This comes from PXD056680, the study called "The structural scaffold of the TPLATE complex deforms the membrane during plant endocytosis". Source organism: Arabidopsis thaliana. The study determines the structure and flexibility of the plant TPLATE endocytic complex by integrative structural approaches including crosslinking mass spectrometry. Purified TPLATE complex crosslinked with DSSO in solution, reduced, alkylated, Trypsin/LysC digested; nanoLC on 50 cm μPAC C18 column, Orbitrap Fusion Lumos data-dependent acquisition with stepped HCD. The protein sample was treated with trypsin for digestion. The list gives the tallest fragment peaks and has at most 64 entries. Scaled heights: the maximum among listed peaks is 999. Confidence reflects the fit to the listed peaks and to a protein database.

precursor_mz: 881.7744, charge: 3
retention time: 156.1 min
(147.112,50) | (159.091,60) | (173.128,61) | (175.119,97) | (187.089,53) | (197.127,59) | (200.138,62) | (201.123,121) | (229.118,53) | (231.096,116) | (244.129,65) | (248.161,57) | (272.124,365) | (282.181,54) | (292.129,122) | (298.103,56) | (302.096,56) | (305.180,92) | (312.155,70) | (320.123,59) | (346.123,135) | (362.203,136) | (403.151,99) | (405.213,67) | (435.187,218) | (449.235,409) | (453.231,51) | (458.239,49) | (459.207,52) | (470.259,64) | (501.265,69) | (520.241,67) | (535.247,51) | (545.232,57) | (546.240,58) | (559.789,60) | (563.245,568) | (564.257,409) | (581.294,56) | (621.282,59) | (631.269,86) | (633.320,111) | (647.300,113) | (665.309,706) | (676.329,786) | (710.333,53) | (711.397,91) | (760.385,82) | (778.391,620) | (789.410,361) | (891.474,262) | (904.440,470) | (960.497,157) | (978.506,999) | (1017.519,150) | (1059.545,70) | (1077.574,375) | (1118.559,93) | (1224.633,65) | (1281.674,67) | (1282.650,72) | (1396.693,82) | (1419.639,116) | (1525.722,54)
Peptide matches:
1) [Carbamidomethyl]-VDYQLIDITEDGFVSLLTDSGGTK (0.70)
Measured neutral mass: 2642.301 Da
Labelled peaks:
(147.112,50) "y1" | (159.091,60) "unknown" | (173.128,61) "int(SL-CO)" | (175.119,97) "unknown" | (187.089,53) "unknown" | (197.127,59) "unknown" | (200.138,62) "unknown" | (201.123,121) "int(SL)" | (229.118,53) "int(ID)" | (231.096,116) "int(TE)" | (244.129,65) "a2" | (248.161,57) "y2" | (272.124,365) "b2" | (282.181,54) "unknown" | (292.129,122) "int(YQ)" | (298.103,56) "unknown" | (302.096,56) "int(EDG)" | (305.180,92) "y3" | (312.155,70) "unknown" | (320.123,59) "int(DGF)" | (346.123,135) "int(TED)" | (362.203,136) "y4" | (403.151,99) "unknown" | (405.213,67) "int(YQL)" | (435.187,218) "b3" | (449.235,409) "y5" | (453.231,51) "unknown" | (458.239,49) "unknown" | (459.207,52) "int(DITE)" | (470.259,64) "int(QLID)" | (501.265,69) "unknown" | (520.241,67) "int(DYQL)" | (535.247,51) "a4" | (545.232,57) "b4-H2O" | (546.240,58) "unknown" | (559.789,60) "unknown" | (563.245,568) "b4" | (564.257,409) "y6" | (581.294,56) "unknown" | (621.282,59) "unknown" | (631.269,86) "unknown" | (633.320,111) "unknown" | (647.300,113) "y7-H2O" | (665.309,706) "y7" | (676.329,786) "b5" | (710.333,53) "unknown" | (711.397,91) "unknown" | (760.385,82) "y8-H2O" | (778.391,620) "y8" | (789.410,361) "b6" | (891.474,262) "y9" | (904.440,470) "b7" | (960.497,157) "y10-H2O" | (978.506,999) "y10" | (1017.519,150) "b8" | (1059.545,70) "unknown" | (1077.574,375) "y11" | (1118.559,93) "b9" | (1224.633,65) "y12" | (1281.674,67) "y13" | (1282.650,72) "unknown" | (1396.693,82) "y14" | (1419.639,116) "b12" | (1525.722,54) "y15"